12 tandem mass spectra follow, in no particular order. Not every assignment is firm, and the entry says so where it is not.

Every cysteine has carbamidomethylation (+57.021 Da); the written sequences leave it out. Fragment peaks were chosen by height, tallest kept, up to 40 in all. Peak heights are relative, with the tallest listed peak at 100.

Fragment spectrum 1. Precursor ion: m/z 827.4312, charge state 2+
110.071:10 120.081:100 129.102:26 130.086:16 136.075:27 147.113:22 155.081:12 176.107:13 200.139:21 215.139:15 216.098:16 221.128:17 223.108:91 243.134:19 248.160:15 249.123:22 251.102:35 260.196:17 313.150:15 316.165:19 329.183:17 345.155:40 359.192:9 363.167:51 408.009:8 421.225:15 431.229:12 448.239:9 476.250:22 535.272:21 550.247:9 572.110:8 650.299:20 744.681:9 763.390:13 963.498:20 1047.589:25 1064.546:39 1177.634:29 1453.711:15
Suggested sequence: FTNLLTSILDSAETK selected as M+1
Probability correct: 0.90
Mods: none
Calculated monoisotopic mass: 1651.8669 Da
Protein match: Kynureninase (KYNU, Q16719)
Taxon: Homo sapiens
Residues whose order the peaks leave open: F1-T2, S7-L9, A12-E13
Ion assignments: 120.081 imm(F); 129.102 y1-H2O; 130.086 y1-NH3; 147.113 y1; 215.139 internal LT; 216.098 internal TN; 221.128 a2; 248.160 y2; 249.123 b2; 329.183 internal TNL; 345.155 b3-H2O; 359.192 y3-H2O; 363.167 b3; 448.239 y4; 476.250 b4; 535.272 y5; 650.299 y6; 963.498 y9; 1064.546 y10; 1177.634 y11

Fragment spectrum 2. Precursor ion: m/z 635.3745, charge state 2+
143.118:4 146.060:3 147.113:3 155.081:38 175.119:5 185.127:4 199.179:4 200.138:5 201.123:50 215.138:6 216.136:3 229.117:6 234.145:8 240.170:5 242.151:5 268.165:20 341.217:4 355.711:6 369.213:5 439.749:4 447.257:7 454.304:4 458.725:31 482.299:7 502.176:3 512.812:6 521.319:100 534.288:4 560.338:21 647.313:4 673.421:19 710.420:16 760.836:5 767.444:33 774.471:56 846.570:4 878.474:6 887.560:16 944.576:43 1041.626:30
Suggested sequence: N[+0.9840]IPGITLLNVSK
Probability correct: 0.99
Mods: deamidation on N1
Calculated monoisotopic mass: 1268.7340 Da
Protein match: Large ribosomal subunit protein uL4 (RPL4, P36578)
Taxon: Homo sapiens
Residues whose order the peaks leave open: N1-I2, N9-V10
Ion assignments: 147.113 y1; 155.081 internal PG; 201.123 a2; 215.138 internal IT; 216.136 y2-H2O; 229.117 b2; 234.145 y2; 268.165 internal IPG; 341.217 internal LLN; 369.213 internal PGIT; 447.257 y4; 482.299 internal PGITL; 512.812 y10-NH3++; 521.319 y10++; 560.338 y5; 673.421 y6; 774.471 y7; 887.560 y8; 944.576 y9; 1041.626 y10

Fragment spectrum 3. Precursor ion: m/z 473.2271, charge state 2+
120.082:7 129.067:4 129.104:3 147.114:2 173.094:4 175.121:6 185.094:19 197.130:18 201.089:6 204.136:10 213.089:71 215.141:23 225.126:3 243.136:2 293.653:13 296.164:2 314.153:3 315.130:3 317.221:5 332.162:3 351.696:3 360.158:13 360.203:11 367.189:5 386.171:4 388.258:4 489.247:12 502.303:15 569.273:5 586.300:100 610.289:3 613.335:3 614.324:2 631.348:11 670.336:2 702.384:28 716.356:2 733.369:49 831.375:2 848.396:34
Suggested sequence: PDFPEANR
Probability correct: 0.99
Mods: none
Calculated monoisotopic mass: 944.4352 Da
Protein match: Potassium voltage-gated channel subfamily A member 6 (KCNA6, P17658)
Taxon: Homo sapiens
Residues whose order the peaks leave open: A6-N7
Ion assignments: 120.082 imm(F); 173.094 internal EA-CO; 175.121 y1; 185.094 a2; 201.089 internal EA; 213.089 b2; 293.653 y5++; 315.130 internal EAN; 332.162 a3; 360.158 b3; 360.203 y3; 367.189 y6++; 489.247 y4; 569.273 y5-NH3; 586.300 y5; 733.369 y6; 831.375 y7-NH3; 848.396 y7

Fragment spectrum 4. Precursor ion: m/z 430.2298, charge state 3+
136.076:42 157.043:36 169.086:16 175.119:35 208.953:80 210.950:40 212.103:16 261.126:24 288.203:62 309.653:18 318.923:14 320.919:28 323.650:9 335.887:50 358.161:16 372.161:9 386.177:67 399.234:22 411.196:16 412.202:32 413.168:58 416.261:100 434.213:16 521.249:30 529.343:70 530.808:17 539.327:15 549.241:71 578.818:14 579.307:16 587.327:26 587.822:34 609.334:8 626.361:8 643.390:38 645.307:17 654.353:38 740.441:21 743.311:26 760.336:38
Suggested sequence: N[+0.9840]NRYPNLQLR
Probability correct: 0.65
Alternatives: NN[+0.9840]RYPNLQLR (0.30)
The doubt is over which residue is modified.
Protein match: Pumilio homolog 1 (PUM1, Q14671)
Taxon: Homo sapiens
Ion assignments, assuming the first: 136.076 imm(Y); 175.119 y1; 212.103 internal PN; 288.203 y2; 323.650 b5++; 372.161 b6-NH3++; 386.177 b3; 399.234 y3-NH3; 416.261 y3; 434.213 internal NRY; 521.249 a4; 529.343 y4; 549.241 b4; 578.818 y9-NH3++; 587.327 y9++; 626.361 y5-NH3; 643.390 y5; 740.441 y6; 743.311 b6-NH3; 760.336 b6

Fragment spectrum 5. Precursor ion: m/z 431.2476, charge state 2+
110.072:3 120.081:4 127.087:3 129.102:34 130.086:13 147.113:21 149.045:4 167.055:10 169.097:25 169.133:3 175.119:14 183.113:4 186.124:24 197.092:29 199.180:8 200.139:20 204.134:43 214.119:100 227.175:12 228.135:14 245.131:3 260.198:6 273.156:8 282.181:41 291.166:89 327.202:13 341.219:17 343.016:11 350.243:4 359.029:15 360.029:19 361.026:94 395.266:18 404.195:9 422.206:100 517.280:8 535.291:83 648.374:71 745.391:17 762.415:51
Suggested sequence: VNILMSGK
Probability correct: 0.99
Mods: none
Calculated monoisotopic mass: 860.4790 Da
Protein match: Sphingosine 1-phosphate receptor 3 (S1PR3, Q99500)
Taxon: Homo sapiens
Residues whose order the peaks leave open: none
Ion assignments: 129.102 y1-H2O; 130.086 y1-NH3; 147.113 y1; 186.124 a2; 197.092 b2-NH3; 199.180 internal IL-CO; 200.139 internal NI-CO; 204.134 y2; 214.119 b2; 227.175 internal IL; 228.135 internal NI; 245.131 internal LM; 273.156 y3-H2O; 291.166 y3; 327.202 b3; 341.219 internal NIL; 404.195 y4-H2O; 422.206 y4; 517.280 y5-H2O; 535.291 y5; 648.374 y6; 745.391 y7-NH3; 762.415 y7

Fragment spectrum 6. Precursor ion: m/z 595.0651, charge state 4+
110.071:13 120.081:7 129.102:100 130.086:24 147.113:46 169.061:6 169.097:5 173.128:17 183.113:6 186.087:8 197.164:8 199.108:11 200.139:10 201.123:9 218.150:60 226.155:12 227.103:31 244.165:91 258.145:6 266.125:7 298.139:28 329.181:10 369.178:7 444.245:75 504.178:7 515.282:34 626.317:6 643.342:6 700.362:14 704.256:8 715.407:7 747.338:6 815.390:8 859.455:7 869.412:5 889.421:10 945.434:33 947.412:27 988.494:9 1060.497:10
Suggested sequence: QRRPLRPQVVTDDDGQAPEAK selected as M+1
Probability correct: 0.80
Ion assignments: 129.102 y1-H2O; 130.086 y1-NH3; 147.113 y1; 200.139 y2-H2O; 201.123 y2-NH3; 218.150 y2; 258.145 y5++; 298.139 internal APE; 329.181 y3-H2O; 369.178 internal APEA; 444.245 y4; 515.282 y5; 626.317 y6-NH3; 643.342 y6; 700.362 y7; 715.407 b12-NH3++; 815.390 y8

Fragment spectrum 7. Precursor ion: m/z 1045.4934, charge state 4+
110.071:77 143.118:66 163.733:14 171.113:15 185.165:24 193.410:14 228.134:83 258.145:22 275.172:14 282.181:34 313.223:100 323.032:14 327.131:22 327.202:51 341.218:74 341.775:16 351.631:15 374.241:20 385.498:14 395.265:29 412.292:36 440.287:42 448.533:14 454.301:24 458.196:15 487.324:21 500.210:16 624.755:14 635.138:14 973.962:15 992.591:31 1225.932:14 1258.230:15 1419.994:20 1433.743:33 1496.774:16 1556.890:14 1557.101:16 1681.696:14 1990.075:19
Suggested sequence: LGGIVLPNDGQCHLENNMYTMSHYYDYPSIAHLVQK selected as M+1
Probability correct: 0.85
Mods: only the fixed ones
Calculated monoisotopic mass: 4176.9496 Da
Protein match: Integrin beta-1 (ITGB1, P05556)
Taxon: Homo sapiens
Residues whose order the peaks leave open: L1-G2, L6-Y24, Y25-Y27, P28-H32, Q35-K36
Ion assignments: 110.071 imm(H); 143.118 a2; 171.113 b2; 228.134 b3; 258.145 y2-NH3; 275.172 y2; 313.223 a4; 327.131 internal PND; 327.202 internal GGIV; 341.218 b4; 374.241 y3; 412.292 a5; 440.287 b5; 487.324 y4; 992.591 y9; 1433.743 y12

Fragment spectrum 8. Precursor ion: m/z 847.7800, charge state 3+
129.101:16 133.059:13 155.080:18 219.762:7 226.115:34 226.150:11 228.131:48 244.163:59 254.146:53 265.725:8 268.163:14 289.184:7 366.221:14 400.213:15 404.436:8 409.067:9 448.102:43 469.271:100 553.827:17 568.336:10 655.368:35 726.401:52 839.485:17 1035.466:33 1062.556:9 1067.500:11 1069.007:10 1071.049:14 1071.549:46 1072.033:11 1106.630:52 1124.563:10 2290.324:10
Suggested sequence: ATVQPPPQAAGSSNQPGLLASVPQPK selected as M+1
Probability correct: 0.90
Mods: none
Calculated monoisotopic mass: 2539.3395 Da
Protein match: AP2-associated protein kinase 1 (AAK1, Q2M2I8)
Taxon: Homo sapiens
Residues whose order the peaks leave open: A1-Q4, P5-Q15, P16-L18, P23-Q24, P25-K26
Ion assignments: 129.101 y1-H2O; 155.080 b2-H2O; 226.115 internal QP; 226.150 y2-H2O; 228.131 internal VQ; 244.163 y2; 254.146 b3-H2O; 268.163 internal PGL; 400.213 b4; 469.271 y4; 553.827 y11++; 568.336 y5; 655.368 y6; 726.401 y7; 839.485 y8; 1071.049 y22++; 1071.549 y22++ 13C; 1106.630 y11

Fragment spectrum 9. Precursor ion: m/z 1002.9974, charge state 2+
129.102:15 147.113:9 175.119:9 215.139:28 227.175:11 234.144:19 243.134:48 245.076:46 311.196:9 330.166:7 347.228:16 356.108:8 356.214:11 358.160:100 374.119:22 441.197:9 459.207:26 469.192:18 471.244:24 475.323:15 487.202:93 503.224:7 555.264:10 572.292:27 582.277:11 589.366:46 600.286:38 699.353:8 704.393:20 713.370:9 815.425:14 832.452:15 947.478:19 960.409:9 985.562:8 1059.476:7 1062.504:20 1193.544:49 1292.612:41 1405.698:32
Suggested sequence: LEDEILVMDDQN[+0.9840]NKLSK
Probability correct: 0.90
Alternatives: LEDEILVMDDQNN[+0.9840]KLSK (0.10)
The doubt is over which residue is modified.
Mods: deamidation on N12
Calculated monoisotopic mass: 2003.9721 Da
Protein match: Myosin-11 (MYH11, P35749)
Taxon: Homo sapiens
Residues whose order the peaks leave open: L1-E2
Ion assignments, assuming the first: 129.102 y1-H2O; 147.113 y1; 215.139 a2; 227.175 internal IL; 234.144 y2; 243.134 b2; 245.076 internal ED; 330.166 a3; 347.228 y3; 356.108 internal EDE-H2O; 358.160 b3; 374.119 internal EDE; 459.207 a4; 469.192 b4-H2O; 471.244 internal DEIL; 475.323 y4; 487.202 b4; 572.292 a5; 582.277 b5-H2O; 589.366 y5; 600.286 b5; 704.393 y6; 713.370 b6; 815.425 y7-NH3; 832.452 y7; 947.478 y8; 1062.504 y9; 1193.544 y10; 1292.612 y11; 1405.698 y12

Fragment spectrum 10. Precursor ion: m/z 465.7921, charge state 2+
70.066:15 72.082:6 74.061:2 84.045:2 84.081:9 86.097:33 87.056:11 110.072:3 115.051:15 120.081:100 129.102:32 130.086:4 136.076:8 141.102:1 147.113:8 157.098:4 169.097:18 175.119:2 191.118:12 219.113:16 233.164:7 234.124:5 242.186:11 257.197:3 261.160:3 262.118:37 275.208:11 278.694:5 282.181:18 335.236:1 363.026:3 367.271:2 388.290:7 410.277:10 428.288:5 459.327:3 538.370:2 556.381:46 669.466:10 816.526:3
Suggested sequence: [+43.0058]-AFLPALKK
Probability correct: 0.99
Mods: carbamylation on the N-terminus
Calculated monoisotopic mass: 929.5698 Da
Protein match: Protein 4.2 (EPB42, P16452)
Taxon: Homo sapiens
Residues whose order the peaks leave open: none
Ion assignments: 70.066 imm(P); 84.081 imm(K-NH3); 86.097 imm(L/I); 87.056 a1; 115.051 b1; 120.081 imm(F); 129.102 y1-H2O; 130.086 y1-NH3; 141.102 internal PA-CO; 147.113 y1; 169.097 internal PA; 233.164 internal FL-CO; 234.124 a2; 242.186 internal LK; 257.197 y2-H2O; 261.160 internal FL; 262.118 b2; 275.208 y2; 278.694 y5++; 282.181 internal LPA; 335.236 y6++; 388.290 y3; 410.277 internal PALK; 459.327 y4; 556.381 y5; 669.466 y6; 816.526 y7

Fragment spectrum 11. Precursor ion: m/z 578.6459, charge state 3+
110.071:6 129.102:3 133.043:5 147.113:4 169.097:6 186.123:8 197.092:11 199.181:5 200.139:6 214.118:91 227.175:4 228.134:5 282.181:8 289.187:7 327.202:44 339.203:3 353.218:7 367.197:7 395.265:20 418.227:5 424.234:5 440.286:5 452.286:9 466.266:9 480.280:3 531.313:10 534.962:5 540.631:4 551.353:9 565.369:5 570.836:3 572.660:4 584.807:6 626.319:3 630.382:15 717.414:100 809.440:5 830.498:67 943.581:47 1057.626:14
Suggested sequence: EFGDKVNLLSVLEAAK selected as M+1
Probability correct: 0.45
Alternatives: EFGDKVN[+0.9840]LLSVLEAAK (0.40)
The 1 Da shift has two readings: isotope or deamidation.
Protein match: Peroxiredoxin-like 2A (PRXL2A, Q9BRX8)
Taxon: Homo sapiens
Ion assignments, assuming the first: 129.102 y1-H2O; 147.113 y1; 186.123 internal VN-CO; 199.181 internal LL-CO; 200.139 y2-H2O; 214.118 internal VN; 227.175 internal LL; 228.134 internal NL; 289.187 y3; 327.202 internal VNL; 418.227 y4; 440.286 internal VNLL; 531.313 y5; 630.382 y6; 717.414 y7; 830.498 y8; 943.581 y9; 1057.626 y10

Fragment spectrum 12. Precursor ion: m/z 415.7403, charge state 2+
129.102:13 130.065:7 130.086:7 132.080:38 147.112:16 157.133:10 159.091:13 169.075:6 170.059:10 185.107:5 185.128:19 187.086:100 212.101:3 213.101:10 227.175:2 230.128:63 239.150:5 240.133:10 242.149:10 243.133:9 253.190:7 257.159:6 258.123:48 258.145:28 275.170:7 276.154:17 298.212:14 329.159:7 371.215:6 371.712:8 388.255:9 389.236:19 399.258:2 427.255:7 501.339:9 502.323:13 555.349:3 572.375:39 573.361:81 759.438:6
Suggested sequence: AWALLQ[+0.9840]K
Probability correct: 0.99
Mods: deamidation on Q6
Calculated monoisotopic mass: 829.4698 Da
Protein match: Bifunctional coenzyme A synthase (COASY, Q13057)
Taxon: Homo sapiens
Residues whose order the peaks leave open: none
Ion assignments: 129.102 y1-H2O; 130.086 y1-NH3; 147.112 y1; 157.133 internal AL-CO; 159.091 imm(W); 185.128 internal AL; 227.175 internal LL; 230.128 a2; 243.133 internal LQ[+0.9840]; 258.123 b2; 258.145 y2-H2O; 276.154 y2; 298.212 internal ALL; 329.159 b3; 371.712 y6-NH3++; 389.236 y3; 427.255 internal ALLQ[+0.9840]; 502.323 y4; 573.361 y5; 759.438 y6

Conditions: Material from Homo sapiens was analysed. The digesting enzyme was trypsin. Ions fragmented via HCD.